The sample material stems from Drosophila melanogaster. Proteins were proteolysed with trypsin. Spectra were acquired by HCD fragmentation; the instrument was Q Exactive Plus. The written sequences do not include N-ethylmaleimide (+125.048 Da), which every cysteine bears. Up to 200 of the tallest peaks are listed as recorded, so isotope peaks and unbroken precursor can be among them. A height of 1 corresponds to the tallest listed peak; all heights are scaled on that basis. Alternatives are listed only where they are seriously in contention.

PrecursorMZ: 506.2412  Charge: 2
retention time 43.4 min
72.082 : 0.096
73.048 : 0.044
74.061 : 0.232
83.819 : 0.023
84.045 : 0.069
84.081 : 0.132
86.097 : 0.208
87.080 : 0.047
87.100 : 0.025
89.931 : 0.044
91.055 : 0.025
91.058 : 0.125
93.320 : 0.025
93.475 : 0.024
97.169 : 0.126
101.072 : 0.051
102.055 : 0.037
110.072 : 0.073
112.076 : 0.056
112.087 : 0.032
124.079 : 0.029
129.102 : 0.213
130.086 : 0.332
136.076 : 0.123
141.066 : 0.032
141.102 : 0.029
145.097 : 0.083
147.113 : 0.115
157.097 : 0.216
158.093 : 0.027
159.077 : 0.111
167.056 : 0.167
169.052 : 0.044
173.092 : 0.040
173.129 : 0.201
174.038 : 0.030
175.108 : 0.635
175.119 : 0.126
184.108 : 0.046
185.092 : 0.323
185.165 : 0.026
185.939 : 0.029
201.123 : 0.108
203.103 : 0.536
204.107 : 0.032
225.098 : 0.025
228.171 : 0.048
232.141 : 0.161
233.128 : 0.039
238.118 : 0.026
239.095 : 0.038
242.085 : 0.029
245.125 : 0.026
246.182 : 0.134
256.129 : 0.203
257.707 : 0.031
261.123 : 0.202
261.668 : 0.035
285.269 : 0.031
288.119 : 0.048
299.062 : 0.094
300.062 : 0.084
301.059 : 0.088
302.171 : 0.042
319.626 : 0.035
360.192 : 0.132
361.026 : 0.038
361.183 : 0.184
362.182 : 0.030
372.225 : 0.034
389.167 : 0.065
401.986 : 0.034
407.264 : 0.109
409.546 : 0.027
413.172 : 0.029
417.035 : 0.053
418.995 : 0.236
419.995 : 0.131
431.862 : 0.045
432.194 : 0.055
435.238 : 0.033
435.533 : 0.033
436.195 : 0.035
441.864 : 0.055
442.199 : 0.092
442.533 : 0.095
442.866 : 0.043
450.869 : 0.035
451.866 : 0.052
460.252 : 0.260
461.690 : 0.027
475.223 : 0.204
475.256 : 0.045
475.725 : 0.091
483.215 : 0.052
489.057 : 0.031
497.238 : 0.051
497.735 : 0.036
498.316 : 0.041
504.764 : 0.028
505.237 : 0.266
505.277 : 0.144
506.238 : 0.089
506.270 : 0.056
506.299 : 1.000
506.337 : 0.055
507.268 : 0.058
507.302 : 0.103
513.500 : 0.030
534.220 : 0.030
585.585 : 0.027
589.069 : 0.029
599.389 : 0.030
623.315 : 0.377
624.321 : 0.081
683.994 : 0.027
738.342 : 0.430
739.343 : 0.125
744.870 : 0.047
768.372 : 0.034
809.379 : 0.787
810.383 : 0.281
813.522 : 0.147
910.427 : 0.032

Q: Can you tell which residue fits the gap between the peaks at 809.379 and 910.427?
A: The gap comes to 101.048. The residue that fits is threonine (T), residue mass 101.048.

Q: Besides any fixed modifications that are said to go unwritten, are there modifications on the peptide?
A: No reportable modification.

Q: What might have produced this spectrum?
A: TTADYVEGR (99%)

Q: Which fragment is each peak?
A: imm(V) 72.082, a1 74.061, imm(E-H2O) 84.045, imm(E) 102.055, imm(R-NH3) 112.087, imm(Y) 136.076, internal-TA-CO 145.097, y1-NH3 158.093, internal-TA 173.092, a2 175.108, y1 175.119, b2-H2O 185.092, b2 203.103, b2 M+1 204.107, y2 232.141, b3-H2O 256.129, internal-TAD 288.119, y3 361.183, b4 389.167, y4 460.252, prec-H2O 2+ 497.238, prec-H2O 2+ M+1 497.735, prec 2+ 506.238, b5-H2O 534.220, y5 623.315, y5 M+1 624.321, y6 738.342, y6 M+1 739.343, y7 809.379, y7 M+1 810.383, y8 910.427

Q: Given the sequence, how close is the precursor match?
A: The calculated value is m/z 506.2407, and the resulting error is +0.9 ppm.

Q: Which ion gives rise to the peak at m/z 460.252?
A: The ion at m/z 460.252 is y4, corresponding to the last 4 residues (VEGR), charge 1+.